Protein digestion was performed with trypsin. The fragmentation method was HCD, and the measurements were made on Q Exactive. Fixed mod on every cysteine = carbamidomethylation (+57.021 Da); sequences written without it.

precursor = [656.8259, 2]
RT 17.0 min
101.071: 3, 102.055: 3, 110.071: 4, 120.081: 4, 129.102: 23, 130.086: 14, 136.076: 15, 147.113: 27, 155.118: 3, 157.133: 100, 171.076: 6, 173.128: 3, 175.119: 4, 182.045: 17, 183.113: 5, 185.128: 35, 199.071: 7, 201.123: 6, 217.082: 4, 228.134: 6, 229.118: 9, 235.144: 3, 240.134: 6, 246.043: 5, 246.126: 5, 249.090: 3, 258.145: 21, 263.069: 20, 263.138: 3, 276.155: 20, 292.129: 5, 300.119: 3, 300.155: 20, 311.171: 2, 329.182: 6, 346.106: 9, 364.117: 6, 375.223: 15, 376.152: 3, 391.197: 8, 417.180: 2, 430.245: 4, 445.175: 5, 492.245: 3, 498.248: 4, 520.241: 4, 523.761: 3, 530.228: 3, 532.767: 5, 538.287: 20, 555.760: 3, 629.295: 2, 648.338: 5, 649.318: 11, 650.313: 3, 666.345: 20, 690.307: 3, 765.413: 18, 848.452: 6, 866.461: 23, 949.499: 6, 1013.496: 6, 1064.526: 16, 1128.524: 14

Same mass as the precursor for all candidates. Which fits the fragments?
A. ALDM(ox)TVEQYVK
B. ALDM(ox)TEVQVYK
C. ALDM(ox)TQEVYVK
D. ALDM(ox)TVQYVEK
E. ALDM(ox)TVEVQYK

Pick D, ALDM(ox)TVQYVEK.

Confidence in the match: near certain
Fragment ions: y1 = 147.113, y2 = 276.155, y3 = 375.223, y4 = 538.287, y5 = 666.345, y6 = 765.413, y7 = 866.461, y8 = 1013.496, y9 = 1128.524, b2 = 185.128, b3 = 300.155, y1-H2O = 129.102, y1-NH3 = 130.086, y2-H2O = 258.145, y5-H2O = 648.338, y5-NH3 = 649.318, y7-H2O = 848.452, y8-CH4SO = 949.499, y8-H2O²⁺ = 498.248, y9-CH4SO = 1064.526, y9-H2O²⁺ = 555.760, b5-H2O = 530.228, b6-H2O = 629.295, a2 = 157.133, internal-TV-CO = 173.128, internal-TV-H2O = 183.113, internal-TV = 201.123, internal-VQ = 228.134, internal-LD = 229.118, internal-YV-CO = 235.144, internal-M(ox)T = 249.090, internal-DM(ox) = 263.069, internal-YV = 263.138, internal-QY = 292.129, internal-TVQ-H2O = 311.171, internal-TVQ = 329.182, internal-DM(ox)T-H2O = 346.106, internal-DM(ox)T = 364.117, internal-LDM(ox) = 376.152, internal-VQY = 391.197, internal-TVQY = 492.245, internal-QYVE = 520.241, imm Q = 101.071, imm E = 102.055, imm Y = 136.076